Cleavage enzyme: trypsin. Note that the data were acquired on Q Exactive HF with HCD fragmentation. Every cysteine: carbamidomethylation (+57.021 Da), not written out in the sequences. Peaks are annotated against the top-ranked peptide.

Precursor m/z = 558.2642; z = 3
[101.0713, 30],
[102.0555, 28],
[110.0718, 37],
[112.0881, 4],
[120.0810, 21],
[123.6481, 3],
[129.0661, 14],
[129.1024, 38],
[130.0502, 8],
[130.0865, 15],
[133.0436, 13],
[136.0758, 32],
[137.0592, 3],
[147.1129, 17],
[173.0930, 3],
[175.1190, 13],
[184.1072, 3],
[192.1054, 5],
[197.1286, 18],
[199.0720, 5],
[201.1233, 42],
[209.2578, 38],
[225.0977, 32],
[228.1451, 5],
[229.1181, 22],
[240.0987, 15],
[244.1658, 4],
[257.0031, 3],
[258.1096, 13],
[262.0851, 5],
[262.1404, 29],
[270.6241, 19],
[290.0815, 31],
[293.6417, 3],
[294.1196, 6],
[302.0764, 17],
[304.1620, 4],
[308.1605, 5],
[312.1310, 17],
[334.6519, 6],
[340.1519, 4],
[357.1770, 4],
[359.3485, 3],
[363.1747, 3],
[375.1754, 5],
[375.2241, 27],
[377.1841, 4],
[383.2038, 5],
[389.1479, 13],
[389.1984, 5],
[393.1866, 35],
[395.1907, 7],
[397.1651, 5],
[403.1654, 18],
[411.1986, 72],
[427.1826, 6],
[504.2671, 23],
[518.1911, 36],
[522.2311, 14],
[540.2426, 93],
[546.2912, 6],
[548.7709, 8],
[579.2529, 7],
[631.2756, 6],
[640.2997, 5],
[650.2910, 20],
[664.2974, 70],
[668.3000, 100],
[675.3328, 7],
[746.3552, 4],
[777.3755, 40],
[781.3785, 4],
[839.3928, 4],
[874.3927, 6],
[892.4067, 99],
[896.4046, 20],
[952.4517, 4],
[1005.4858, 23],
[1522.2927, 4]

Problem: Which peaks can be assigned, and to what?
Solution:
147.1129 → y1 +K
262.1404 → y2 +D
375.2241 → y3 +I
504.2671 → y4 +E
664.2974 → y5 +C
777.3755 → y6 +I
389.1984 → y6²⁺
892.4067 → y7 +D
1005.4858 → y8 +I
225.0977 → b2 +HS
312.1310 → b3 +S
411.1986 → b4 +V
540.2426 → b5 +E
270.6241 → b5²⁺
668.3000 → b6 +Q
334.6519 → b6²⁺
781.3785 → b7 +I
896.4046 → b8 +D
129.1024 → y1-H2O
130.0865 → y1-NH3
874.3927 → y7-H2O
294.1196 → b3-H2O
393.1866 → b4-H2O
522.2311 → b5-H2O
650.2910 → b6-H2O
383.2038 → a4
201.1233 → VE-CO internal
229.1181 → VE internal
240.0987 → EQ-H2O internal
258.1096 → EQ internal
262.0851 → CE-CO internal
290.0815 → CE internal
357.1770 → VEQ internal
389.1479 → DIC internal
403.1654 → ICE internal
518.1911 → DICE internal
101.0713 → Imm-Q
102.0555 → Imm-E
110.0718 → Imm-H
133.0436 → Imm-C(cam)

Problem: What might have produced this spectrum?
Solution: HSSVEQIDICEIDK
Confidence in the match: confident

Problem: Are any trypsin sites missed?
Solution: There are none.

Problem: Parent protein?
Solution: Spermidine synthase 2 (SPDSYN2, O48661), residues 145 to 158.